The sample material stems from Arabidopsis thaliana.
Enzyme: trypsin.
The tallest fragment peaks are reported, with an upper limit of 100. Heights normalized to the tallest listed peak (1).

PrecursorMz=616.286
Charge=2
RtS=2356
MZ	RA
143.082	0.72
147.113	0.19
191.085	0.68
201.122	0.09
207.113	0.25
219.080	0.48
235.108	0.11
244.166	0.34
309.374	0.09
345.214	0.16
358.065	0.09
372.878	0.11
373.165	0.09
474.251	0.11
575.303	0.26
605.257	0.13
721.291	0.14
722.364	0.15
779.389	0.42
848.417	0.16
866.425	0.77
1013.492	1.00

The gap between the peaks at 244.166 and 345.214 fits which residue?
With a residue mass of 101.048, threonine (T) matches the gap of 101.048.

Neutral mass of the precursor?
Taking the proton mass 1.00728 off the m/z and then multiplying by 2 gives 1230.557 Da.

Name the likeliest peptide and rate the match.
#1 SMFSGFTETPK, 0.99

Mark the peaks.
  147.113 y1+
  191.085 a2+
  207.113 int. FS-CO
  219.080 b2+
  235.108 int. FS
  244.166 y2+
  345.214 y3+
  474.251 y4+
  575.303 y5+
  722.364 y6+
  779.389 y7+
  848.417 y8-H2O+
  866.425 y8+
  1013.492 y9+